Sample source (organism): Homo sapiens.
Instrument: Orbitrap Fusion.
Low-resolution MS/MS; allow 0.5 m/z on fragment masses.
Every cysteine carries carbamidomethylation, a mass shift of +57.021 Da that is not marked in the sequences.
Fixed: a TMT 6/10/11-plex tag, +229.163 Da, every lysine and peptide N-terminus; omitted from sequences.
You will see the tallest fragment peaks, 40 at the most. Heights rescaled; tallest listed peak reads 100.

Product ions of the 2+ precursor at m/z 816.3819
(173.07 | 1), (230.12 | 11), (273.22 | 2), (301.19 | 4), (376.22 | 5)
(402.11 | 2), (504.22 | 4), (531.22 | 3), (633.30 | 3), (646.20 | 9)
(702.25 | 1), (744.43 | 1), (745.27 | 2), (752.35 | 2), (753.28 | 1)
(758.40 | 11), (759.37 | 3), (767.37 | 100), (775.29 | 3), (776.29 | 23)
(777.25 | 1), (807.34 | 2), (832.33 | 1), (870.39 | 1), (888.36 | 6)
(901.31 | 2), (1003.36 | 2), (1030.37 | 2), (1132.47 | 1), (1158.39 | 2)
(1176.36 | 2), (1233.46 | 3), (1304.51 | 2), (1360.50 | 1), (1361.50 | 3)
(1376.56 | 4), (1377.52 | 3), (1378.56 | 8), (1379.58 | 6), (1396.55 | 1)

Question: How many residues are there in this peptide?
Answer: Its length is 10 residues.

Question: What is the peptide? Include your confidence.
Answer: ATEDEGS[Phospho]EQK (prob. 0.99)

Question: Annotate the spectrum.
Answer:
m/z 376.22: y1
m/z 504.22: y2
m/z 633.30: y3
m/z 301.19: b1
m/z 531.22: b3
m/z 646.20: b4
m/z 775.29: b5
m/z 832.33: b6
m/z 702.25: y4-H3PO4
m/z 759.37: y5-H3PO4
m/z 888.36: y6-H3PO4
m/z 1003.36: y7-H3PO4
m/z 1132.47: y8-H3PO4
m/z 1233.46: y9-H3PO4
m/z 901.31: b7-H3PO4
m/z 1030.37: b8-H3PO4
m/z 1158.39: b9-H3PO4
m/z 767.37: prec-H3PO4²⁺

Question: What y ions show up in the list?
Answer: y1, y2 and y3.